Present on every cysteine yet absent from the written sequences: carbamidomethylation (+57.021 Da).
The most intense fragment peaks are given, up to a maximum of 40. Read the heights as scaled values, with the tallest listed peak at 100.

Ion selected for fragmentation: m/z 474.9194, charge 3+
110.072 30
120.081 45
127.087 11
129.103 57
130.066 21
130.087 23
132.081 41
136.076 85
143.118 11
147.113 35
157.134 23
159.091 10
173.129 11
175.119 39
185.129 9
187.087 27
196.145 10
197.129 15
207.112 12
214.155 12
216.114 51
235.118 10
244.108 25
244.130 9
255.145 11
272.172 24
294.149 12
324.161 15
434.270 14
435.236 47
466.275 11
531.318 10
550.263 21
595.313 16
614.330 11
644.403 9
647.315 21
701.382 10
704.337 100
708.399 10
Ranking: {"YPPHLNPQDTLK": "possible, 60%"}
Annotation:
110.072  imm(H)
129.103  y1-H2O+
130.087  y1-NH3+
136.076  imm(Y)
147.113  y1+
701.382  y6+

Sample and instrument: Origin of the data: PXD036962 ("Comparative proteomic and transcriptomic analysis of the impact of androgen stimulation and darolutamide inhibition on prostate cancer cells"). The biological source of the sample is Homo sapiens. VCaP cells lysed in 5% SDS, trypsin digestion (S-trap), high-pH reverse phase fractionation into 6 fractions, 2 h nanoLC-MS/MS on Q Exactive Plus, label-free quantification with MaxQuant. The digest was prepared with trypsin. Mass spectrometer Q Exactive Plus, fragmentation HCD.